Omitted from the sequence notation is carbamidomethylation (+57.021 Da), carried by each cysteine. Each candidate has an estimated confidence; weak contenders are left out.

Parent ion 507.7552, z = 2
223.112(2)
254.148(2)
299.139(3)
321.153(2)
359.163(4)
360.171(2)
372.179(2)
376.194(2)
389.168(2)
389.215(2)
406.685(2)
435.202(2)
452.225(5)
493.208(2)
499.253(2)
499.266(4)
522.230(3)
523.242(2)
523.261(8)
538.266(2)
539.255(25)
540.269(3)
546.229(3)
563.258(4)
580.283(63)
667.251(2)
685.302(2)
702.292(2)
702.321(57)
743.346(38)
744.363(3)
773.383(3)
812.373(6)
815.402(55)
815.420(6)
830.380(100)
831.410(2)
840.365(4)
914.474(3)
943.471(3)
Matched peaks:
mz,ion
452.225,y3
523.261,y4
580.283,y5
743.346,y6
372.179,y6^2+
830.380,y7
943.471,y8
321.153,y2-NH3
435.202,y3-NH3
563.258,y5-NH3
812.373,y7-H2O
406.685,y7-H2O^2+
254.148,b3-H2O
Proposed sequence: ALSYGANYR
Chance of being right: 0.99
PTMs: none
Formula: C45H67N13O14
Monoisotopic mass: 1013.4930 Da
Error: +2.8 ppm
Share of listed intensity explained: 54%
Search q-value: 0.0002
Source protein: GTPase (NEF87_004676, A0ABY6I0P9)
Precursor neutral mass: 1013.496 Da
Stretches of unproven order: N7-R9

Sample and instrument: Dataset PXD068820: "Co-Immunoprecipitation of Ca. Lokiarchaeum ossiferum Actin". The biological material was derived from Candidatus Lokiarchaeum ossiferum. Mild formaldehyde crosslinking, detergent lysis, anti-Lokiactin or IgG magnetic-bead IP; on-bead LysC/trypsin digestion, C18 StageTips; nanoLC (Aurora C18, 60 min gradient) on timsTOF HT in DDA-PASEF mode; FragPipe label-free quantification. Enzymatic digestion was performed using trypsin. The experiment used timsTOF HT as its mass spectrometer.